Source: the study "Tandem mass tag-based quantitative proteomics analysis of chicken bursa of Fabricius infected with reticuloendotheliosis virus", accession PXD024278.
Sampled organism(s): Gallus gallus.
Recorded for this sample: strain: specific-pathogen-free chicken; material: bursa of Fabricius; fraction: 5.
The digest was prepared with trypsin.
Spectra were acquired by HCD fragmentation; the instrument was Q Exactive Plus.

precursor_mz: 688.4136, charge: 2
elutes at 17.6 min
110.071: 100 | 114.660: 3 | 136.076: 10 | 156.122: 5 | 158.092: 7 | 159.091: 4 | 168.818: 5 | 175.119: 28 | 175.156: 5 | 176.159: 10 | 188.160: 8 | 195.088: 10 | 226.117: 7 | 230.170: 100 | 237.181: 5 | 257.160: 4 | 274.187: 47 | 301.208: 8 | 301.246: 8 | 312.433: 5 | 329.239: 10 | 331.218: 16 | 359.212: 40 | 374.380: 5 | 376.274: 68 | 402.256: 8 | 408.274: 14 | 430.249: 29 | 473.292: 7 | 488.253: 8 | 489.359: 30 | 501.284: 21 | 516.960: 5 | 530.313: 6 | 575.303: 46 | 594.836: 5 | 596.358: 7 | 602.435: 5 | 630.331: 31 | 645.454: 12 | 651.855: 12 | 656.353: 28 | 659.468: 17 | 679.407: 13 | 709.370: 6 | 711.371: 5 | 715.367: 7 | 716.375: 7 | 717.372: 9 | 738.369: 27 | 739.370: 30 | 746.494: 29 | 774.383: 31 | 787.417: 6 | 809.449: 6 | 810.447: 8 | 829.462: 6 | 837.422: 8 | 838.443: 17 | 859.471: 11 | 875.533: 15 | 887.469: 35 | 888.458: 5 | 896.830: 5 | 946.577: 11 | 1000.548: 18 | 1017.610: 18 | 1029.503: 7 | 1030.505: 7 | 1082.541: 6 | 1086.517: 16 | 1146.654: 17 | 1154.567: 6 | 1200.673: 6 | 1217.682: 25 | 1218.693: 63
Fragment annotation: y1 +K(tmt) 376.274; y2 +I 489.359; y3 +I 602.435; y4 +G 659.468; y5 +S 746.494; y6 +E 875.533; y7 +A 946.577; y8 +A 1017.610; b1 +(tmt)-E 359.212; b2 +A 430.249; b3 +A 501.284; b4 +E 630.331; b5 +S 717.372; b6 +G 774.383; b7 +I 887.469; b8 +I 1000.548; a1 331.218; a2 402.256; a3 473.292; a7 859.471; prec-H2O 2+ 679.407; whole tag 230.170
Suggested sequence: (tmt)-EAAESGIIK(tmt)
Confidence: 99%
Mods: a TMT 6/10/11-plex tag on the N-terminus and a TMT 6/10/11-plex tag on K9
Chemical formula: C55[13C]8H108N12[15N]2O19
Monoisotopic mass: 1374.8124 Da
Mass error: +0.2 ppm
Explained intensity: 43%